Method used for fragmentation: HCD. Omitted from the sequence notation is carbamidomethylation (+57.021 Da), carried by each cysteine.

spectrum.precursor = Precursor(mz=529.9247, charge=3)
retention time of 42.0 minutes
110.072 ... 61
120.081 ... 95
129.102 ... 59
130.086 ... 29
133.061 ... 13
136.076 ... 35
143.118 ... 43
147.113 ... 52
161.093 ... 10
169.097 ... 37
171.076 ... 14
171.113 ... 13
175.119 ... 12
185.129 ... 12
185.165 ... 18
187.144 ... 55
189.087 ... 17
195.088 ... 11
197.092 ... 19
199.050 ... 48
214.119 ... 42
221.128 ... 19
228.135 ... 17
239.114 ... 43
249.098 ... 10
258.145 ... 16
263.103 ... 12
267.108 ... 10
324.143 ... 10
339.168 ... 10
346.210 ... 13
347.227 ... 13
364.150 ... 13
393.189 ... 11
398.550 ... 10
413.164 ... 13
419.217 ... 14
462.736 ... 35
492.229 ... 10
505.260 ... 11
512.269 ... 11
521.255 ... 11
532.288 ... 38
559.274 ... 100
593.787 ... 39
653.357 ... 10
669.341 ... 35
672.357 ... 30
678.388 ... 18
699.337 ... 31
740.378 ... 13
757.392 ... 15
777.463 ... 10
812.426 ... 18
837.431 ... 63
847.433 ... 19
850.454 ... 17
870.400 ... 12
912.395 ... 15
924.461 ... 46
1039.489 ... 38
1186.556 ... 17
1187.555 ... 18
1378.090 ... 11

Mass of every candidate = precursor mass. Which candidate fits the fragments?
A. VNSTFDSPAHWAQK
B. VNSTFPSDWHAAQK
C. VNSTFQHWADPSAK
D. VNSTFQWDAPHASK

Option A.

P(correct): 99%
Assignments: [(147.113, "y1"), (346.210, "y3"), (532.288, "y4"), (669.341, "y5"), (740.378, "y6"), (837.431, "y7"), (419.217, "y7(2+)"), (924.461, "y8"), (462.736, "y8(2+)"), (1039.489, "y9"), (1186.556, "y10"), (593.787, "y10(2+)"), (214.119, "b2"), (129.102, "y1-H2O"), (130.086, "y1-NH3"), (258.145, "y2-NH3"), (197.092, "b2-NH3"), (161.093, "internal ST-CO"), (169.097, "internal PA"), (171.076, "internal ST-H2O"), (189.087, "internal ST"), (263.103, "internal FD"), (324.143, "internal HW"), (364.150, "internal TFD"), (393.189, "internal SPAH"), (492.229, "internal PAHW"), (110.072, "imm H"), (120.081, "imm F"), (1187.555, "y10 isotope")]